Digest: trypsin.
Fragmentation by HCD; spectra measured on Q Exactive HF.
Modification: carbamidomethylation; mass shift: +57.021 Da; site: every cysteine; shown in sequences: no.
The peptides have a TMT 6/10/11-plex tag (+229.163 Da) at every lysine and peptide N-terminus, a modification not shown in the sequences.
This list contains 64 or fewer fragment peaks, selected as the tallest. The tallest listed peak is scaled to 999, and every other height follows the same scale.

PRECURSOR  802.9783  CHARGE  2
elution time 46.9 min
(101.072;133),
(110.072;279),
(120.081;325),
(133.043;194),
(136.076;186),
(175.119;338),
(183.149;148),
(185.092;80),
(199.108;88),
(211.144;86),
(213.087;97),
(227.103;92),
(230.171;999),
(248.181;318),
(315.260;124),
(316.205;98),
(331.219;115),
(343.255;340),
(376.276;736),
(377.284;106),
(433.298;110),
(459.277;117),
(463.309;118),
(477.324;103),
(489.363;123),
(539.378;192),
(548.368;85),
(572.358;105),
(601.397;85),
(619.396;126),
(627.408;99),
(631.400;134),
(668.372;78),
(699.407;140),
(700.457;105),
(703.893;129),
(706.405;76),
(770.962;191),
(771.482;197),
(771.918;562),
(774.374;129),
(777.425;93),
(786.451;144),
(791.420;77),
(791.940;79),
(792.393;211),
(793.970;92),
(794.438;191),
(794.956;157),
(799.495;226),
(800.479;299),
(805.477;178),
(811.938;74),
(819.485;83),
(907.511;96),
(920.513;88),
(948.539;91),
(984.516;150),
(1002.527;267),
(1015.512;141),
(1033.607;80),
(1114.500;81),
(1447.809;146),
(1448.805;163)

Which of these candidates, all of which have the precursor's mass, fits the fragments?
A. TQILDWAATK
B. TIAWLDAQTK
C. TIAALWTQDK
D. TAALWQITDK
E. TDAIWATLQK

Answer: A
b and y ions matched in the spectrum: 11 for A, 3 for B, 2 for C, 2 for D and 2 for E.

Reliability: confident
Fragment assignments: imm Q at 101.072; intact tag at 230.171; b1 at 331.219; y1 at 376.276; b2 at 459.277; y2 at 477.324; y3 at 548.368; b3 at 572.358; y4-H2O at 601.397; y4 at 619.396; prec-H2O++ at 793.970; b5 at 800.479; y5 at 805.477; y6 at 920.513; y7 at 1033.607